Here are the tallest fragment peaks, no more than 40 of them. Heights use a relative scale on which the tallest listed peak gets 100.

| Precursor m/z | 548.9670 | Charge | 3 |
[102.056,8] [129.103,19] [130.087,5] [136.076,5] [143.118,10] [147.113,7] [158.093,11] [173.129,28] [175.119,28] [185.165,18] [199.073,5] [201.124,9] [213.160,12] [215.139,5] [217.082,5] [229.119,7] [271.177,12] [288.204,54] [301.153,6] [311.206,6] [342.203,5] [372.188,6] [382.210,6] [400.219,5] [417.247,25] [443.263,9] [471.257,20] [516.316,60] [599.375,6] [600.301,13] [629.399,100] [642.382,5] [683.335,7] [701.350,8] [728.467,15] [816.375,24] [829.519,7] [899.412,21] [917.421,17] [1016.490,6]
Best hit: KGDAVETDTVLVEIR (high, 99%)
Mods: none
Elemental formula: C70H121N19O26
Mass error: +3.7 ppm
Intensity explained: 88%
Backbone bonds with an ion: 12 of 14
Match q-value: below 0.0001
Source protein: Biotin/lipoyl-binding protein (gcdC, A0A0B7GRN3)
Location: 120-134
Measured neutral mass: 1643.879 Da
Order not fixed by the main ion series: K1-D3
Explained peaks: 102.056 immonium E | 158.093 y_1-NH3+ | 173.129 int(TV-CO) | 175.119 y_1+ | 185.165 int(VL-CO) | 199.073 int(TD-H2O) | 201.124 int(TV) | 213.160 int(VL) | 217.082 int(TD) | 229.119 int(VE) | 271.177 y_2-NH3+ | 288.204 y_2+ | 301.153 b_3+ | 342.203 int(LVE) | 372.188 b_4+ | 400.219 y_3-NH3+ | 417.247 y_3+ | 443.263 a_5+ | 471.257 b_5+ | 516.316 y_4+ | 600.301 b_6+ | 629.399 y_5+ | 683.335 b_7-H2O+ | 701.350 b_7+ | 728.467 y_6+ | 816.375 b_8+ | 829.519 y_7+ | 899.412 b_9-H2O+ | 917.421 b_9+ | 1016.490 b_10+

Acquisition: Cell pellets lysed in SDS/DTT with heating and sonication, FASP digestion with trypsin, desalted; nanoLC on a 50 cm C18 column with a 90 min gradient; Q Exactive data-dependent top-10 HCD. Digestion was done with trypsin. Measurements were performed with Q Exactive as the instrument.